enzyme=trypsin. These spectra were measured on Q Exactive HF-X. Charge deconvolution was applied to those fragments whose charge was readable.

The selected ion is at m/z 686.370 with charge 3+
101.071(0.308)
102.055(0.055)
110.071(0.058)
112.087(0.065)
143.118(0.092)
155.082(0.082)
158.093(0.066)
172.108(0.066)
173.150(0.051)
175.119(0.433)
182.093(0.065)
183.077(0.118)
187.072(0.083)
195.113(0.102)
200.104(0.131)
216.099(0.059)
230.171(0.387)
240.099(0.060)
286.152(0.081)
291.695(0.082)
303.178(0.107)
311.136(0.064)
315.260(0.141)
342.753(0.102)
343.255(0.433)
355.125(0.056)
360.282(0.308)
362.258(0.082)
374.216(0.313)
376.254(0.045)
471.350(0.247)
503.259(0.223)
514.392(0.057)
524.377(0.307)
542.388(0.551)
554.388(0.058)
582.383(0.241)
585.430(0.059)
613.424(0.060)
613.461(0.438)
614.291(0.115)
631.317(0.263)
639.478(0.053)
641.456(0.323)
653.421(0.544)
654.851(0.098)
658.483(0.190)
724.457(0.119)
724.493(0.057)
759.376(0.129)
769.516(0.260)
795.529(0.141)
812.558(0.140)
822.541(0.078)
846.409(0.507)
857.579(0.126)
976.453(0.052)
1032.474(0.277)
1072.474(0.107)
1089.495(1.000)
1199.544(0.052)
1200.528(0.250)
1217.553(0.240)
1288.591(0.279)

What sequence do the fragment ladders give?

The neutral mass of the precursor (m/z 686.370, 3+) is 2056.088 Da.

y fragments, read from the C-terminus, starting with one water and one proton (19.018):
y1 175.119: +156.101 = R
y2 303.178: +128.059 = Q
y3 374.216: +71.038 = A
y4 503.259: +129.043 = E
y5 631.317: +128.058 = Q
y6 759.376: +128.059 = Q
y7 846.409: +87.033 = S
y ion 1032.474: +186.065 = maybe W, or A + D, or E + G; order not shown
y ion 1089.495: +57.021 = G
y ion 1217.553: +128.058 = Q
y ion 1288.591: +71.038 = A
From the end of the y ladder to the whole peptide (MH+): 768.50 = an open gap

b series, N-terminal end first, starting from the mass of a proton (1.007):
b2 471.350: +470.343 = maybe K(+229.16) + L/I; order not shown
b3 542.388: +71.038 = A
b4 641.456: +99.068 = V
b5 769.516: +128.060 = Q

These singly charged ions give only part of the sequence: <gap 470.343>AVQAQG<gap 186.065>SQQEAQR.

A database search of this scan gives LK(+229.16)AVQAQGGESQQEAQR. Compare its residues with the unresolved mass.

470.343: LK(+229.16), 470.342 by calculation
186.065: GE, 186.064 by calculation
Whole peptide: calculated 2056.086 Da, measured 2056.088.

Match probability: 99%
Identified fragments:
- 1089.495: y10
- 542.388: b3
- 846.409: y7
- 613.461: a4
- 175.119: y1
- 230.171: intact tag
- 641.456: b4
- 374.216: y3
- 101.071: immonium Q
- 524.377: b3-18
- 1288.591: y12
- 1032.474: y9
- 631.317: y5
- 769.516: b5
- 1200.528: y11-17
- 471.350: b2
- 1217.553: y11
- 503.259: y4
- 200.104: internal QA
- 759.376: y6
- 614.291: y5-17
- 303.178: y2
- 1072.474: y10-17
- 187.072: internal GE
- 286.152: y2-17
- 822.541: b6-18
- 158.093: y1-17
- 172.108: internal QA-28
- 112.087: immonium R-17
- 216.099: internal SQ
- 514.392: a3
- 102.055: immonium E
- 1199.544: y11-18
- 376.254: b5-18^2